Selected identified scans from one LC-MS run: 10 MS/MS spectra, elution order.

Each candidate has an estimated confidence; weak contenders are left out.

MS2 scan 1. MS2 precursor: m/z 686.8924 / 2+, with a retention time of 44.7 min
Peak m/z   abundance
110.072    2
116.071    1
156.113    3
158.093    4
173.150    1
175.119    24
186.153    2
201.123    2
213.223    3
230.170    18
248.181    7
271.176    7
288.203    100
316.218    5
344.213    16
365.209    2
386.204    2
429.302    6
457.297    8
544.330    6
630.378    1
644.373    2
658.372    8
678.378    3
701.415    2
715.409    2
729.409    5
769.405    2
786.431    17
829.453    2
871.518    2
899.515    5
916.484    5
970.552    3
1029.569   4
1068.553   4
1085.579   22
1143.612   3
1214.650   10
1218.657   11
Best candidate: [TMT6plex]-NLSNAGIADIR
Estimated confidence: 99%
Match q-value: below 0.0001; Protein: Small ribosomal subunit protein uS3 (rpsC, Q31L13); Protein's organism: Synechococcus elongatus
Identified fragments: 288.203 y2 | 175.119 y1 | 1085.579 b9 | 230.170 cleaved tag | 786.431 b6 | 344.213 b1 | 658.372 b4 | 457.297 b2 | 271.176 y2-17 | 544.330 b3 | 429.302 a2 | 729.409 b5 | 899.515 b7 | 316.218 a1 | 916.484 y9 | 158.093 y1-17 | 1029.569 y10 | 1068.553 b9-17 | 678.378 precursor-17^2+ | 970.552 b8 | 871.518 a7 | 829.453 y8 | 201.123 LS internal | 701.415 a5 | 715.409 y7 | 769.405 b6-17 | 386.204 y3-17 | 644.373 y6 | 630.378 a4

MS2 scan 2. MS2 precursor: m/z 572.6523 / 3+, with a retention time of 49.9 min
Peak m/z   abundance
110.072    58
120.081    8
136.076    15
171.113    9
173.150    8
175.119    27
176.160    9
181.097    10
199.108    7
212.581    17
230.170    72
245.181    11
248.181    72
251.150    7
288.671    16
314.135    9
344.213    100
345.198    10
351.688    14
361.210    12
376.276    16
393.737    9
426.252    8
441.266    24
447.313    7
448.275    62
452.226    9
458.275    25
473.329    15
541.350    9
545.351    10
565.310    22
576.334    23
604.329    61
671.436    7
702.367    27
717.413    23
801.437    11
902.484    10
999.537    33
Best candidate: [TMT6plex]-NPYIPTVHLNYR
Estimated confidence: 99%
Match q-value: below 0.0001
Identified fragments: 344.213 b1 | 230.170 cleaved tag | 604.329 b3 | 110.072 Imm-H | 999.537 y8 | 175.119 y1 | 702.367 y5 | 441.266 b2 | 717.413 b4 | 565.310 y4 | 136.076 Imm-Y | 351.688 y5^2+ | 801.437 y6 | 902.484 y7 | 181.097 PT-18 internal | 452.226 y3 | 171.113 PT-28 internal | 251.150 HL internal | 199.108 PT internal

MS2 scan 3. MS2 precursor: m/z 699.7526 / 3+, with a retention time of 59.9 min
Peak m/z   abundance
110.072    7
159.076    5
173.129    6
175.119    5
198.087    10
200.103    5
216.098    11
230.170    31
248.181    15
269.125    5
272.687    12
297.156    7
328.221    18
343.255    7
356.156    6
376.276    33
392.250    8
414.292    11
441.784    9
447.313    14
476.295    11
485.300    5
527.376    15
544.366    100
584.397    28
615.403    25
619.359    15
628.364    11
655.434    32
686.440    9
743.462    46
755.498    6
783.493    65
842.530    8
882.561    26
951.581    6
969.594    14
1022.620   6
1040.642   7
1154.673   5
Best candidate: [TMT6plex]-LALGAQVSANTVGAAPAK[TMT6plex]
Estimated confidence: 99%
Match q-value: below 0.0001; Protein: Protein RecA (recA, Q31RD9); Protein's organism: Synechococcus elongatus
Identified fragments: 544.366 y3 | 783.493 b6 | 743.462 y6 | 376.276 y1 | 655.434 b5 | 230.170 cleaved tag | 584.397 b4 | 882.561 b7 | 615.403 y4 | 527.376 b3 | 969.594 b8 | 447.313 y2 | 272.687 y3^2+ | 414.292 b2 | 216.098 NT internal | 198.087 NT-18 internal | 686.440 y5 | 842.530 y7 | 297.156 GAAP internal | 343.255 b1 | 951.581 b8-18 | 1022.620 b9-18 | 755.498 a6 | 1154.673 b10 | 200.103 AQ internal | 159.076 SA internal

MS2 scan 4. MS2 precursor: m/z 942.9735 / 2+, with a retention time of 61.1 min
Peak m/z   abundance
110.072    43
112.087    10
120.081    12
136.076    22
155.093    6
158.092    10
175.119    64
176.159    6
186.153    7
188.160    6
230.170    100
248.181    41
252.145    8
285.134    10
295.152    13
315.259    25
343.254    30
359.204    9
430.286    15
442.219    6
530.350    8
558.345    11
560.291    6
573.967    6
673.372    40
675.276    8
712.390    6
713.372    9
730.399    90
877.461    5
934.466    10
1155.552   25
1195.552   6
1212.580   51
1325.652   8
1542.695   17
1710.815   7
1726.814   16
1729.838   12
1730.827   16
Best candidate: [TMT6plex]-LSQDGFYDGLTFHR
Estimated confidence: 99%
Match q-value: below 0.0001; Protein: Peptidyl-prolyl cis-trans isomerase (rot, P29820); Protein's organism: Synechococcus elongatus
Identified fragments: 230.170 cleaved tag | 730.399 b5 | 175.119 y1 | 1212.580 b9 | 110.072 Imm-H | 673.372 b4 | 343.254 b1 | 315.259 a1 | 1155.552 b8 | 136.076 Imm-Y | 1542.695 y13 | 430.286 b2 | 295.152 y2-17 | 120.081 Imm-F | 558.345 b3 | 112.087 Imm-R-17 | 158.092 y1-17 | 285.134 FH internal | 934.466 precursor-17^2+ | 713.372 b5-17 | 1325.652 b10 | 530.350 a3 | 442.219 y3-17 | 560.291 y4 | 1195.552 b9-17 | 877.461 b6

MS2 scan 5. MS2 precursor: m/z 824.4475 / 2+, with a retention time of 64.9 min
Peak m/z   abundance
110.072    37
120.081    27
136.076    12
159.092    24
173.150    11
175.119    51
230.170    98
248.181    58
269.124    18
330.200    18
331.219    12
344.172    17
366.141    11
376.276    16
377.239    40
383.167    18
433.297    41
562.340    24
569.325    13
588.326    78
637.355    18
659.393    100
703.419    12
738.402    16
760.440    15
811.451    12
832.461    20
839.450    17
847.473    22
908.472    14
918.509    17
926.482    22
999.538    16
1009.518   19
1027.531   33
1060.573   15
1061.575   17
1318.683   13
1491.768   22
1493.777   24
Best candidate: [TMT6plex]-TGTTIEIDGAVWR
Estimated confidence: 90%
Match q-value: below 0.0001; Protein: Elongation factor P (efp, Q54760); Protein's organism: Synechococcus elongatus
Identified fragments: 230.170 cleaved tag | 588.326 y5 | 175.119 y1 | 159.092 Imm-W | 832.461 b6 | 1061.575 b8 iso1 | 344.172 y2-17 | 1060.573 b8 | 331.219 b1 | 703.419 b5
Likely interfering peptide: [TMT6plex]-FPYTTSTPGNNFASTPEGK[TMT6plex] (3+, m/z 825.42): 376.276 y1 | 433.297 y2 | 562.340 y3 | 637.355 b3 | 659.393 y4 | 738.402 b4 | 760.440 y5 | 839.450 b5 | 847.473 y6 | 918.509 y7 | 926.482 b6 | 1027.531 b7

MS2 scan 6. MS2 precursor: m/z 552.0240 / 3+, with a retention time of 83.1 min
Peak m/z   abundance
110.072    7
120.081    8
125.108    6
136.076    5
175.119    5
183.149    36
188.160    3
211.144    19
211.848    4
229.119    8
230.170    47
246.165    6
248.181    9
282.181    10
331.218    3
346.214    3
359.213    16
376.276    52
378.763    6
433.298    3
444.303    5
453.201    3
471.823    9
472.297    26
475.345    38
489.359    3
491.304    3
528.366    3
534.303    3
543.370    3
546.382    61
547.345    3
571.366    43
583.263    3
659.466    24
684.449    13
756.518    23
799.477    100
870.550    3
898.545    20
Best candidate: [TMT6plex]-EIVIDVPLAVK[TMT6plex]
Estimated confidence: 99%
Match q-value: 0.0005; Protein: Photosystem I reaction center subunit III (psaF, P31083); Protein's organism: Synechococcus sp.
Identified fragments: 799.477 b5 | 546.382 y3 | 376.276 y1 | 230.170 cleaved tag | 571.366 b3 | 475.345 y2 | 183.149 PL-28 internal | 472.297 b2 | 659.466 y4 | 756.518 y5 | 898.545 b6 | 211.144 PL internal | 359.213 b1 | 684.449 b4 | 282.181 PLA internal | 229.119 ID internal | 378.763 y5^2+ | 444.303 a2 | 543.370 a3 | 870.550 a6 | 331.218 a1

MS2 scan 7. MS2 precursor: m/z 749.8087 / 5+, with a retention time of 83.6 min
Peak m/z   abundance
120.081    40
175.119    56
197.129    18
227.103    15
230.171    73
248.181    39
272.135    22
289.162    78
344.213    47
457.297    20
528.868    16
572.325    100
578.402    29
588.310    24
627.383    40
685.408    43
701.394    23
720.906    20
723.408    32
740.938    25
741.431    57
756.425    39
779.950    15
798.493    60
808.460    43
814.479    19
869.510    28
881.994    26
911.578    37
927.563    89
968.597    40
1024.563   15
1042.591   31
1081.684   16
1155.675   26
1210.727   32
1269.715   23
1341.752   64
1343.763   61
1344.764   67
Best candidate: [TMT6plex]-LVLARPHDQEGIGFVGEVNSVNSEVIEPLLER
Estimated confidence: 90%
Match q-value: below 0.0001; Protein: Acetylglutamate kinase (argB, Q6V1L5); Protein's organism: Synechococcus elongatus
Identified fragments: 230.171 cleaved tag | 175.119 y1 | 808.460 b13^2+ | 120.081 Imm-F | 627.383 y5 | 756.425 y6 | 723.408 b11^2+ | 869.510 y7 | 881.994 b14^2+ | 779.950 b12^2+ | 1024.563 b17^2+
Likely interfering peptide: [TMT6plex]-NLDLLLGLENR (2+, m/z 749.94): 289.162 y2 | 457.297 b2 | 572.325 b3 | 588.310 y5 | 685.408 b4 | 701.394 y6 | 798.493 b5 | 814.479 y7 | 911.578 b6 | 927.563 y8 | 968.597 b7 | 1042.591 y9 | 1081.684 b8 | 1155.675 y10 | 1210.727 b9

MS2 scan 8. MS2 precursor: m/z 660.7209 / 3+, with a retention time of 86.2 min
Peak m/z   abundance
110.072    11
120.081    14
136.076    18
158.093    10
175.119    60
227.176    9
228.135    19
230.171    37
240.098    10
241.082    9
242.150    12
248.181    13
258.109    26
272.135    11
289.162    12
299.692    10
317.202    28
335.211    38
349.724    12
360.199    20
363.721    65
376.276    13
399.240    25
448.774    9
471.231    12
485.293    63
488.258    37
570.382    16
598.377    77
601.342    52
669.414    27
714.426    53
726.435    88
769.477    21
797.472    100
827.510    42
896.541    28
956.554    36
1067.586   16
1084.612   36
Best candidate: [TMT6plex]-SPAIAGAVQEILIQANR
Estimated confidence: 99%
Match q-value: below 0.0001
Identified fragments: 797.472 b7 | 726.435 b6 | 598.377 b4 | 485.293 b3 | 175.119 y1 | 714.426 y6 | 601.342 y5 | 827.510 y7 | 488.258 y4 | 230.171 cleaved tag | 956.554 y8 | 1084.612 y9 | 896.541 b8 | 317.202 b1 | 669.414 b5 | 258.109 QE internal | 769.477 a7 | 360.199 y3 | 228.135 VQ internal | 1067.586 y9-17 | 570.382 a4 | 471.231 y4-17 | 289.162 y2 | 242.150 IQ internal | 272.135 y2-17 | 240.098 QE-18 internal | 158.093 y1-17 | 227.176 IL internal

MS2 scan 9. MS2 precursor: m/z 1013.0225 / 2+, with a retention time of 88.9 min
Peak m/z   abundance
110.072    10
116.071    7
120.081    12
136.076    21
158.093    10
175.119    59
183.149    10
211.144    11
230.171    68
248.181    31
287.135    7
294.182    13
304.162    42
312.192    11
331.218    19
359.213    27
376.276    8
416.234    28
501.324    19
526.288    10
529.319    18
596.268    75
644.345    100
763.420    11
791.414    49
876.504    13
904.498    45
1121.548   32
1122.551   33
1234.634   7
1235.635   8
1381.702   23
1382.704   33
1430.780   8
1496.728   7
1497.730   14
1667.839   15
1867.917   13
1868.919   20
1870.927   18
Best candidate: [TMT6plex]-EGIDFLPLTVDYEER
Estimated confidence: 99%
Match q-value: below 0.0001
Identified fragments: 644.345 b4 | 596.268 y4 | 230.171 cleaved tag | 175.119 y1 | 791.414 b5 | 904.498 b6 | 304.162 y2 | 1382.704 y11 iso1 | 1122.551 y9 iso1 | 1121.548 y9 | 416.234 b2 | 359.213 b1 | 1381.702 y11 | 136.076 Imm-Y | 331.218 a1 | 501.324 a3 | 529.319 b3 | 294.182 PLT-18 internal | 876.504 a6 | 120.081 Imm-F | 763.420 a5 | 211.144 LP internal | 312.192 PLT internal | 183.149 LP-28 internal | 158.093 y1-17 | 526.288 PLTVD internal | 1235.635 y10 iso1 | 1496.728 y12 | 287.135 y2-17 | 1234.634 y10

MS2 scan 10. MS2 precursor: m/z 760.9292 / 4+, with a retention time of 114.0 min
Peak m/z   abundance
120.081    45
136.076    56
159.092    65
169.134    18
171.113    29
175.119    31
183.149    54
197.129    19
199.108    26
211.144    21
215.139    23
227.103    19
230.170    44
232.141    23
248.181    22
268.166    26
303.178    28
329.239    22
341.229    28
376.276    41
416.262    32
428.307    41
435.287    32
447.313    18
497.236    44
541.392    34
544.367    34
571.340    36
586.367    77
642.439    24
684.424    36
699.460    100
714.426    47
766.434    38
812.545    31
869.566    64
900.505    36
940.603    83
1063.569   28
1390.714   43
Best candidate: [TMT6plex]-VVITGLGAITPIGNDPTEYWQGLLAGR
Estimated confidence: 90%
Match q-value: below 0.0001; Protein: 3-oxoacyl-[acyl-carrier-protein] synthase 2 (Synpcc7942_0537, Q31QV0); Protein's organism: Synechococcus elongatus
Identified fragments: 699.460 b5 | 940.603 b8 | 586.367 y6 | 159.092 Imm-W | 869.566 b7 | 136.076 Imm-Y | 183.149 PI-28 internal | 714.426 y7 | 497.236 PIGND internal | 230.170 cleaved tag | 1390.714 y12 | 428.307 b2 | 900.505 y8 | 541.392 b3 | 416.262 y4 | 812.545 b6 | 175.119 y1 | 171.113 GL internal | 303.178 y3 | 1063.569 y9 | 199.108 TP internal | 268.166 PIG internal | 642.439 b4 | 215.139 IT internal | 232.141 y2 | 329.239 b1 | 211.144 PI internal | 197.129 IT-18 internal

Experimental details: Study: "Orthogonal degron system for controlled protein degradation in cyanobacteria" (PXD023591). Taxon: Synechococcus elongatus PCC 7942 = FACHB-805. Proteolytic enzyme: trypsin.